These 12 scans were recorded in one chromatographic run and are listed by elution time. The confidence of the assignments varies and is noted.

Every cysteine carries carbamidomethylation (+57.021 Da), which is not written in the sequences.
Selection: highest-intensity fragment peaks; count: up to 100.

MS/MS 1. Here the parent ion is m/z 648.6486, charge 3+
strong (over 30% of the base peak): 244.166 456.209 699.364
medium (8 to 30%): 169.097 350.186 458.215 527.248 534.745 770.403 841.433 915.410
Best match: DDSTRAPATSTAAPATADPK
Confidence: 90%
Runners-up: -
Theoretical neutral mass: 1942.9232 Da
Specificity: one end was not made by the enzyme
Explained peaks:
m/z 244.166: y(2)
m/z 699.364: y(7)
m/z 350.186: y(7)²⁺
m/z 770.403: y(8)
m/z 841.433: y(9)
m/z 915.410: b(9)
m/z 458.215: b(9)²⁺
m/z 169.097: internal AP
m/z 456.209: internal PATAD

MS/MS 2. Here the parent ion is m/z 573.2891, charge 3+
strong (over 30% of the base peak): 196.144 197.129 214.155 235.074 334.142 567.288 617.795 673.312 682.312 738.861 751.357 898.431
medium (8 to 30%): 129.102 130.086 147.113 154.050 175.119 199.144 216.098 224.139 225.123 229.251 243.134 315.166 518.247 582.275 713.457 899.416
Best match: QLLEAGAHFGH(+15.99)QTHR
Confidence: 35%
Runners-up: QLLEAGAHFGHQTH(+15.99)R, 35%
Explained peaks for the leading candidate:
m/z 175.119: y(1)
m/z 751.357: y(6)
m/z 898.431: y(7)
m/z 518.247: y(8)²⁺
m/z 582.275: y(10)²⁺
m/z 617.795: y(11)²⁺
m/z 682.312: y(12)²⁺
m/z 738.861: y(13)²⁺
m/z 673.312: y(12)-H2O²⁺
m/z 224.139: b(2)-H2O
m/z 225.123: b(2)-NH3
m/z 214.155: a(2)
m/z 567.288: precursor-H2O³⁺
m/z 243.134: internal LE

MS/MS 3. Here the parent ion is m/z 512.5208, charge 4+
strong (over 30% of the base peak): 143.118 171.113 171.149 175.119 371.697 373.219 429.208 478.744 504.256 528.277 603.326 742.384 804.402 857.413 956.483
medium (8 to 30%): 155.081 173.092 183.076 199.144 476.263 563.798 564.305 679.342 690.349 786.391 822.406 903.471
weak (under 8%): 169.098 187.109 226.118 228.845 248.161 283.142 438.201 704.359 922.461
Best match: EAALHVSNVAVVDSN(-17.03)GKPTR
Confidence: 40%
Runners-up: -
Explained peaks:
m/z 175.119: y(1)
m/z 373.219: y(3)
m/z 742.384: y(7)
m/z 371.697: y(7)²⁺
m/z 857.413: y(8)
m/z 429.208: y(8)²⁺
m/z 956.483: y(9)
m/z 478.744: y(9)²⁺
m/z 528.277: y(10)²⁺
m/z 563.798: y(11)²⁺
m/z 822.406: b(8)
m/z 183.076: b(2)-H2O
m/z 504.256: b(5)-H2O
m/z 603.326: b(6)-H2O
m/z 804.402: b(8)-H2O
m/z 903.471: b(9)-H2O
m/z 173.092: a(2)
m/z 143.118: internal VA-CO
m/z 169.098: internal VS-H2O
m/z 171.113: internal VA
m/z 171.149: internal VV-CO
m/z 187.109: internal VS
m/z 199.144: internal VV
m/z 283.142: internal N(-17.03)GK

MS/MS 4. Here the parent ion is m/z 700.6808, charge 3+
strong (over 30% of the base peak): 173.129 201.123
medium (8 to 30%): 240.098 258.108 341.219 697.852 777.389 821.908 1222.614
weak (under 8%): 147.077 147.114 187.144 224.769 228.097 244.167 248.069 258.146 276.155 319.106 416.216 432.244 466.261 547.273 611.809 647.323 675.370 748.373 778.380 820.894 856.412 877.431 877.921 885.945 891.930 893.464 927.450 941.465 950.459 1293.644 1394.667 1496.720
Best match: TVEQFTTASNQAFKDGVEK
Confidence: 99%
Runners-up: -
Theoretical neutral mass: 2099.0171 Da
Specificity: one end was not made by the enzyme
Explained peaks:
m/z 147.114: y(1)
m/z 276.155: y(2)
m/z 432.244: y(4)
m/z 547.273: y(5)
m/z 675.370: y(6)
m/z 893.464: y(8)
m/z 1222.614: y(11)
m/z 611.809: y(11)²⁺
m/z 1293.644: y(12)
m/z 647.323: y(12)²⁺
m/z 1394.667: y(13)
m/z 697.852: y(13)²⁺
m/z 748.373: y(14)²⁺
m/z 821.908: y(15)²⁺
m/z 885.945: y(16)²⁺
m/z 950.459: y(17)²⁺
m/z 201.123: b(2)
m/z 777.389: b(14)²⁺
m/z 258.146: y(2)-H2O
m/z 877.431: y(16)-NH3²⁺
m/z 941.465: y(17)-H2O²⁺
m/z 173.129: a(2)
m/z 240.098: internal EQ-H2O
m/z 258.108: internal EQ

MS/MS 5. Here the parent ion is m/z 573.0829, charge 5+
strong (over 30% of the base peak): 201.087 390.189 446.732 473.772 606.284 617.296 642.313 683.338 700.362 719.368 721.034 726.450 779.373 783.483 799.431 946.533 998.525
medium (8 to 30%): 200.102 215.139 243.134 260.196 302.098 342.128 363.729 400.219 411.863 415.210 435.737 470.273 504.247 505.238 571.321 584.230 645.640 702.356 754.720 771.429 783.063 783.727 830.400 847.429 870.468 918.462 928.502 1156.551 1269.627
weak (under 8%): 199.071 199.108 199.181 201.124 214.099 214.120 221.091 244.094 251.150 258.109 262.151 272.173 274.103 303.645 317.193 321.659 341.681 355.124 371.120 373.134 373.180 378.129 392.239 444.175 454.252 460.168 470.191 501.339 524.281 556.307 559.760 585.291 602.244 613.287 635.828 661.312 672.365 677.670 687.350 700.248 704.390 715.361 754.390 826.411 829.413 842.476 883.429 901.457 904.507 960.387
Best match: AAAN(+0.98)GESVILVREETSPEDIHGMHAAR
Confidence: 40%
Runners-up: -
Explained peaks:
m/z 317.193: y(3)
m/z 454.252: y(4)
m/z 585.291: y(5)
m/z 642.313: y(6)
m/z 321.659: y(6)²⁺
m/z 779.373: y(7)
m/z 390.189: y(7)²⁺
m/z 446.732: y(8)²⁺
m/z 504.247: y(9)²⁺
m/z 617.296: y(11)²⁺
m/z 411.863: y(11)³⁺
m/z 645.640: y(17)³⁺
m/z 683.338: y(18)³⁺
m/z 721.034: y(19)³⁺
m/z 783.063: y(21)³⁺
m/z 883.429: y(24)³⁺
m/z 214.120: b(3)
m/z 602.244: b(7)
m/z 559.760: y(10)-H2O²⁺
m/z 584.230: b(7)-H2O
m/z 244.094: internal AN(+0.98)G
m/z 258.109: internal AAN(+0.98)
m/z 274.103: internal GES
m/z 302.098: internal N(+0.98)GE
m/z 342.128: internal PED
m/z 373.134: internal AN(+0.98)GE

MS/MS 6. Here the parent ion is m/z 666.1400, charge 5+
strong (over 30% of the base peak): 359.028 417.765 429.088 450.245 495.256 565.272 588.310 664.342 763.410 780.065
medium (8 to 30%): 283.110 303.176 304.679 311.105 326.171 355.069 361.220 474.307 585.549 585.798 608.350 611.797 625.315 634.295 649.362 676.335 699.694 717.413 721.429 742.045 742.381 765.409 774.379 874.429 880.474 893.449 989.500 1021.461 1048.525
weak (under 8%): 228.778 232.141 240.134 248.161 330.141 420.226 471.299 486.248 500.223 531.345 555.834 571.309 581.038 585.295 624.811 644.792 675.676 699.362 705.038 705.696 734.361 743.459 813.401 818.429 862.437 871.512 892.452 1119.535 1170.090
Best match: KQLTHLLIYNN(+0.98)GEHPHQAQNPEVVDFAGR
Confidence: 70%
Runners-up: KQLTHLLIYN(+0.98)NGEHPHQAQNPEVVDFAGR, 15%
Explained peaks for the leading candidate:
m/z 232.141: y(2)
m/z 303.176: y(3)
m/z 450.245: y(4)
m/z 565.272: y(5)
m/z 664.342: y(6)
m/z 763.410: y(7)
m/z 892.452: y(8)
m/z 989.500: y(9)
m/z 495.256: y(9)²⁺
m/z 471.299: b(4)
m/z 608.350: b(5)
m/z 304.679: b(5)²⁺
m/z 721.429: b(6)
m/z 361.220: b(6)²⁺
m/z 417.765: b(7)²⁺
m/z 474.307: b(8)²⁺
m/z 555.834: b(9)²⁺
m/z 880.474: b(15)²⁺
m/z 675.676: b(17)³⁺
m/z 1048.525: b(18)²⁺
m/z 699.362: b(18)³⁺
m/z 742.045: b(19)³⁺
m/z 780.065: b(20)³⁺
m/z 874.429: y(8)-H2O
m/z 486.248: y(9)-H2O²⁺
m/z 240.134: b(2)-NH3
m/z 326.171: internal PEV

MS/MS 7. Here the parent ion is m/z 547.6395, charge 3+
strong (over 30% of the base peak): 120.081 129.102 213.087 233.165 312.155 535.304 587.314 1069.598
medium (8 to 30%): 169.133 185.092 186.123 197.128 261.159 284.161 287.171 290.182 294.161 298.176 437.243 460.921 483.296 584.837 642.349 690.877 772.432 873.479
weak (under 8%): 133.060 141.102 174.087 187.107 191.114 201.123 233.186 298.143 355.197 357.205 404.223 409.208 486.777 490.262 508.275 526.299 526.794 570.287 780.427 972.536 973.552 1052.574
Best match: unassigned

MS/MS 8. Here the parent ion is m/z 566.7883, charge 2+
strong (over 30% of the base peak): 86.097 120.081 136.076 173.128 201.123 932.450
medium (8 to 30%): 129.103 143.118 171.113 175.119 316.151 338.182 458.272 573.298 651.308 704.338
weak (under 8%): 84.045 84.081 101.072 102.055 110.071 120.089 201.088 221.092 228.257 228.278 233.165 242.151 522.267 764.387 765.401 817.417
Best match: TVDLMDVSPR
Confidence: 99%
Runners-up: -
Theoretical neutral mass: 1131.5594 Da
Specificity: one end was not made by the enzyme
Explained peaks:
m/z 175.119: y(1)
m/z 458.272: y(4)
m/z 573.298: y(5)
m/z 704.338: y(6)
m/z 817.417: y(7)
m/z 932.450: y(8)
m/z 201.123: b(2)
m/z 316.151: b(3)
m/z 173.128: a(2)
m/z 86.097: L/I immonium

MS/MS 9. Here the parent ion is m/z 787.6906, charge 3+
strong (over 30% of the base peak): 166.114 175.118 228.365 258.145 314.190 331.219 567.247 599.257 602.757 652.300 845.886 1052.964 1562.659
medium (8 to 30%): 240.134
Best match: SGLSGLNEGDQVAYELEEDRR, carrying an aluminium ion in place of three protons (+23.958 Da) at an undetermined site
Confidence: 40%
Runners-up: -
Explained peaks:
m/z 175.118: y(1)
m/z 331.219: y(2)
m/z 166.114: y(2)²⁺
m/z 599.257: y(4)
m/z 567.247: y(8)²⁺
m/z 602.757: y(9)²⁺
m/z 652.300: y(10)²⁺
m/z 258.145: b(3)
m/z 314.190: y(2)-NH3
m/z 240.134: b(3)-H2O

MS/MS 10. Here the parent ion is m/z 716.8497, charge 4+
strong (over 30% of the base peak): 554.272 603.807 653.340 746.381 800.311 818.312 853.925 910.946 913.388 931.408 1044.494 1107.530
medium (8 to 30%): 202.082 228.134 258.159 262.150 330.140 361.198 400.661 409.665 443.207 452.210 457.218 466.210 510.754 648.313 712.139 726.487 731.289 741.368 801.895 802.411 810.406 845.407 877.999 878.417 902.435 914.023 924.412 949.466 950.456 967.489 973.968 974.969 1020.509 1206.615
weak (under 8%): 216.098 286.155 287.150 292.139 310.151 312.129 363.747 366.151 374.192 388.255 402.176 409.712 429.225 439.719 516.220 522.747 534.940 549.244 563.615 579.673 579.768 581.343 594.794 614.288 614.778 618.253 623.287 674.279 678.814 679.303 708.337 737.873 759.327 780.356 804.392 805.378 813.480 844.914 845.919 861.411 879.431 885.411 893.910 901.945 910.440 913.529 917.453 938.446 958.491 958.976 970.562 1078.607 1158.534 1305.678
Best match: none found

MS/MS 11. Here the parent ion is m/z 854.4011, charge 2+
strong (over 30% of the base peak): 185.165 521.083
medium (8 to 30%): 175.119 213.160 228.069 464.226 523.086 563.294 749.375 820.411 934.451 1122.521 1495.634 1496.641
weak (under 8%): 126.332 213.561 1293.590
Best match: IVSDGNGMNAWVAW(+31.99)R
Confidence: 85%
Runners-up: -
Theoretical neutral mass: 1706.7835 Da
Explained peaks:
m/z 175.119: y(1)
m/z 464.226: y(3)
m/z 563.294: y(4)
m/z 749.375: y(5)
m/z 820.411: y(6)
m/z 934.451: y(7)
m/z 1122.521: y(9)
m/z 1293.590: y(11)
m/z 1495.634: y(13)
m/z 213.160: b(2)
m/z 185.165: a(2)

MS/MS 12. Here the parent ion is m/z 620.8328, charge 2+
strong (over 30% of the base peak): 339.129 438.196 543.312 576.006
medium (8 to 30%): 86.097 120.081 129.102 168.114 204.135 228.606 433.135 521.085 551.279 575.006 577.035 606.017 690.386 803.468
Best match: KIAVYDLGGGTF
Confidence: 60%
Runners-up: -
Explained peaks:
m/z 438.196: y(5)
m/z 551.279: y(6)
m/z 690.386: b(6)
m/z 803.468: b(7)
m/z 86.097: L/I immonium
m/z 120.081: F immonium

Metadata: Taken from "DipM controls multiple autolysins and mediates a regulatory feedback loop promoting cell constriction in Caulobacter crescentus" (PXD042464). This one is from Caulobacter vibrioides. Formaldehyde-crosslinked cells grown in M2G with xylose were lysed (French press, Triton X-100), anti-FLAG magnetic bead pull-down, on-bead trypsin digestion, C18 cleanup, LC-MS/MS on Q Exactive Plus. Experimental condition: strain: NA1000 derivative; material: cells; extract: anti-FLAG co-immunoprecipitation after formaldehyde crosslinking. Peptides were generated by digestion with trypsin. Fragmentation: HCD; instrument: Q Exactive Plus.